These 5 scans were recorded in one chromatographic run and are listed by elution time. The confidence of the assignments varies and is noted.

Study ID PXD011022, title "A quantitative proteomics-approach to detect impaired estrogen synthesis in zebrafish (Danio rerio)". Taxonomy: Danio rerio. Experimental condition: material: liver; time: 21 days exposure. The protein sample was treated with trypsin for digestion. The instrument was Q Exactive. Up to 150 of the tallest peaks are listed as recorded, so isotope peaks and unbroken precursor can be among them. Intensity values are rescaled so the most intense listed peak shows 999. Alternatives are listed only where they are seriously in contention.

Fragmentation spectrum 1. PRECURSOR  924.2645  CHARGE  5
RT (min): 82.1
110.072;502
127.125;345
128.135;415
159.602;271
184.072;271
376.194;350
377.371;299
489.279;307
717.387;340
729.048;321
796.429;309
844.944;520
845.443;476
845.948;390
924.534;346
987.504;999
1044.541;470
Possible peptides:
- [TMT6plex]-AADEVESGK[TMT6plex]LDDHFPLVVWQTGSGTQTNMNVNEVISNR as its M+1 isotope	0.55
Peak identities: 844.94 = b12^2+ | 110.07 = imm. H | 845.44 = b12^2+ M+1 | 1044.54 = y9 | 128.14 = reporter | 845.95 = b12^2+ M+2 | 376.19 = y3 | 127.13 = reporter | 717.39 = y6 | 489.28 = y4

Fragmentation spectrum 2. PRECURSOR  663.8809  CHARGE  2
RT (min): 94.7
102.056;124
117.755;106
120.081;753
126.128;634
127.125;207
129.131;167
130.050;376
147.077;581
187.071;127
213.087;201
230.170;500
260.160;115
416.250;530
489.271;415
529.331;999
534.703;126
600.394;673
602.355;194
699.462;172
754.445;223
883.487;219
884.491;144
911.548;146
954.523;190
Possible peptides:
- [TMT6plex]-WLPAGEALLQ	0.99
Intensity explained: 60%
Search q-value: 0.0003
Cleavage: one end was not made by the enzyme
Peak identities: 529.33 = b2 | 126.13 = reporter | 147.08 = y1 | 416.25 = b1 | 230.17 = tag ion | 754.45 = b5 | 883.49 = b6 | 127.13 = reporter | 954.52 = b7 | 129.13 = reporter | 884.49 = b6 M+1 | 187.07 = int(GE) | 102.06 = imm. E | 260.16 = y2

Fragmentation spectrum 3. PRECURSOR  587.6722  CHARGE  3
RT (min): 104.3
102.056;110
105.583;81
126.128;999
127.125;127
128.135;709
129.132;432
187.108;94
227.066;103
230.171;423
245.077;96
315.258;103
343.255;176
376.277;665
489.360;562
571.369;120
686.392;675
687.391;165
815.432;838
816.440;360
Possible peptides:
- [TMT6plex]-ILDDEIEDVLK[TMT6plex] as its M+1 isotope	0.99
Intensity explained: 97%
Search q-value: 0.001
Peak identities: 126.13 = reporter | 815.43 = b5 | 128.14 = reporter | 686.39 = b4 | 376.28 = y1 | 489.36 = y2 | 129.13 = reporter | 230.17 = tag ion | 816.44 = b5 M+1 | 343.26 = b1 | 687.39 = b4 M+1 | 127.13 = reporter | 571.37 = b3 | 102.06 = imm. E | 315.26 = a1 | 227.07 = int(DE-H2O) | 245.08 = int(DE)

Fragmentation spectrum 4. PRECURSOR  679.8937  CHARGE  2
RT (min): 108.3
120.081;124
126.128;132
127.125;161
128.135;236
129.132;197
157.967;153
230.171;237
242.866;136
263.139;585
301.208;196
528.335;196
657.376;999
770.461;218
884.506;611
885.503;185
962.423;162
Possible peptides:
- [TMT6plex]-AVGAELNVLPF	0.99
Intensity explained: 90%
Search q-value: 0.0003
Cleavage: one end was not made by the enzyme
Peak identities: 657.38 = b5 | 884.51 = b7 | 263.14 = y2 | 230.17 = tag ion | 128.14 = reporter | 770.46 = b6 | 129.13 = reporter | 301.21 = b1 | 528.34 = b4 | 885.50 = b7 M+1 | 127.13 = reporter | 126.13 = reporter | 120.08 = imm. F

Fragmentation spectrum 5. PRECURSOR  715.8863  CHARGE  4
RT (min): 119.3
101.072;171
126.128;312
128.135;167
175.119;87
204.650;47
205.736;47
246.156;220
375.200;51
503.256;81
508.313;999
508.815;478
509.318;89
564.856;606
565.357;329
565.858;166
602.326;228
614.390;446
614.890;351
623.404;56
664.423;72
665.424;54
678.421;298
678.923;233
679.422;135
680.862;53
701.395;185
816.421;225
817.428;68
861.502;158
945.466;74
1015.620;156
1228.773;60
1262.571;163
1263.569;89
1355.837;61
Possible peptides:
- [TMT6plex]-K[TMT6plex]LEADLVQIQGEMEDVVQEAR as its M+2 isotope	0.98
Intensity explained: 92%
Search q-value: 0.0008
Peak identities: 508.31 = b5^2+ | 564.86 = b6^2+ | 508.82 = b5^2+ M+1 | 614.39 = b7^2+ | 614.89 = b7^2+ M+1 | 565.36 = b6^2+ M+1 | 126.13 = reporter | 678.42 = b8^2+ | 678.92 = b8^2+ M+1 | 602.33 = y5 | 816.42 = y7 | 246.16 = y2 | 701.40 = y6 | 101.07 = imm. Q | 128.14 = reporter | 565.86 = b6^2+ M+2 | 1262.57 = y11 | 1015.62 = b5 | 679.42 = b8^2+ M+2 | 509.32 = b5^2+ M+2 | 1263.57 = y11 M+1 | 175.12 = y1 | 503.26 = y4 | 945.47 = y8 | 817.43 = y7 M+1 | 1355.84 = b8 | 375.20 = y3